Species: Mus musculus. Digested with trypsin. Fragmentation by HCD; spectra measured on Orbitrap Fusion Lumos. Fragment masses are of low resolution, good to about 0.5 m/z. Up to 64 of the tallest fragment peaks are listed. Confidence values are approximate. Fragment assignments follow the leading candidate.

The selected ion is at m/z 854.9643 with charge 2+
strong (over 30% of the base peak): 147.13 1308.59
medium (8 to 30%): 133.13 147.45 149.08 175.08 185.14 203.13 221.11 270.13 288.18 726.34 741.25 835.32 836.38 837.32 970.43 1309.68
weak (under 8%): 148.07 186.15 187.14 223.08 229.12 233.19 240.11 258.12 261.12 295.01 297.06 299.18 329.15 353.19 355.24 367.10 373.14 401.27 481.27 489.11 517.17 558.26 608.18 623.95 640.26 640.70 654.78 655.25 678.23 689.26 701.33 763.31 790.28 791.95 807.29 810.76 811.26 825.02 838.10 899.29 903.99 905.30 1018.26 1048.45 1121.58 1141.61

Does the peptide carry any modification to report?
No modifications to list.

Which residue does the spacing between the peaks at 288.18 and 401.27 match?
The gap amounts to 113.09; the matching residue is leucine or isoleucine (L/I) at residue mass 113.08.

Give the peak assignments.
701.33 → y5
970.43 → y8 +AVV
1308.59 → y12
175.08 → b2 +SS
288.18 → b3 +L
401.27 → b4 +L
640.26 → b7 +PAA
270.13 → b3-H2O
147.13 → y1 or a2
1309.68 → y12 isotope

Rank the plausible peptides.
SSLLPAAVAVVDEYFK
Assignment confidence: very high, 99%
Not ruled out: none close

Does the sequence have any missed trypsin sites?
No missed sites.